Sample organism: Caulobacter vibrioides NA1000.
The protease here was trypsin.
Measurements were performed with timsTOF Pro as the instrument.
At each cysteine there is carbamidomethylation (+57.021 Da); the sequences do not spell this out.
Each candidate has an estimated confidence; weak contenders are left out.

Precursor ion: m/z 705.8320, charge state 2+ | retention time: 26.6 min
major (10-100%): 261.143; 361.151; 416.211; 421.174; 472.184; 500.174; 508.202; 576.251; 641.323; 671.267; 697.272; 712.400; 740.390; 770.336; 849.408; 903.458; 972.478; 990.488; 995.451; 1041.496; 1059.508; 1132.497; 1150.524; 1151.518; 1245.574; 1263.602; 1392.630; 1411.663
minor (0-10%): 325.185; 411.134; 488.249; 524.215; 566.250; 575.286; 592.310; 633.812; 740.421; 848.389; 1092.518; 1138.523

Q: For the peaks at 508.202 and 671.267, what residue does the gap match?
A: The distance between the peaks is 163.065, which fits the residue mass of tyrosine (Y), 163.063.

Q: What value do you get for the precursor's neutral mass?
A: First m/z − 1.00728, then × 2: 1409.649 Da.

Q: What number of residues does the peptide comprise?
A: 12 residues.

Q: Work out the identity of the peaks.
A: 261.143 -> y2 +LE; 421.174 -> y3 +C; 508.202 -> y4 +S; 671.267 -> y5 +Y; 770.336 -> y6 +V; 995.451 -> y8 +PQ; 416.211 -> b4; 641.323 -> b6 +PQ; 740.390 -> b7 +V; 903.458 -> b8 +Y; 990.488 -> b9 +S; 1150.524 -> b10 +C; 1263.602 -> b11 +L; 972.478 -> b9-H2O; 1132.497 -> b10-H2O; 1245.574 -> b11-H2O; 712.400 -> a7; 325.185 -> int PQV; 361.151 -> int SCL; 411.134 -> int YSC; 488.249 -> int PQVY; 524.215 -> int YSCL

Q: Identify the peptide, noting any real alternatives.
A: KDTAPQVYSCLE
Posterior probability: 99%
Could also be: none close